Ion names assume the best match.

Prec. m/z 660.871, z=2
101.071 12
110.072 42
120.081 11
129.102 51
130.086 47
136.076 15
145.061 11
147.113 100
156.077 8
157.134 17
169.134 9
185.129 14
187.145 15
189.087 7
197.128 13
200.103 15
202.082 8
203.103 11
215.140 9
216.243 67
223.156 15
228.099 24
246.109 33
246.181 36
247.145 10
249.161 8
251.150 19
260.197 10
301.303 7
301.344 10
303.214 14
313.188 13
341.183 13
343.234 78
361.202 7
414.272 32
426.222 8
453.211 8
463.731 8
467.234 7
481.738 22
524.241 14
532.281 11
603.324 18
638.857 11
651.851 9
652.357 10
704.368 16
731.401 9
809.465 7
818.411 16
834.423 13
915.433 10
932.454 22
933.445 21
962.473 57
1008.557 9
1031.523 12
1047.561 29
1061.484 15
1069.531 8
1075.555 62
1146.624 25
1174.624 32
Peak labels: imm. Q at 101.07, y1-H2O at 129.10, y1-NH3 at 130.09, y1 at 147.11, b2 at 203.10, y2 at 246.18, b9 2+ at 481.74, precursor-NH3 2+ at 652.36, b7 at 731.40, b9 at 962.47, a10 at 1047.56, b10 at 1075.56, a11 at 1146.62, b11 at 1174.62
Proposed sequence: TTTSRAICQLVK (99%)
Modified residues: none
Calculated mass: 1319.7231 Da
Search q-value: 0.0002
Taxon: Mus musculus
Observed mass: 1319.727 Da
Order not shown by the fragments: T3-I7, C8-Q9

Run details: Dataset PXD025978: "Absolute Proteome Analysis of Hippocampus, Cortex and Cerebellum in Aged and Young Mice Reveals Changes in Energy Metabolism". Species sampled: Mus musculus. Experimental condition: strain: C57BL/10J; extract: SDS lysate, MED FASP LysC and trypsin digest. Proteins were proteolysed with trypsin. Run on Q Exactive HF, fragmented with HCD.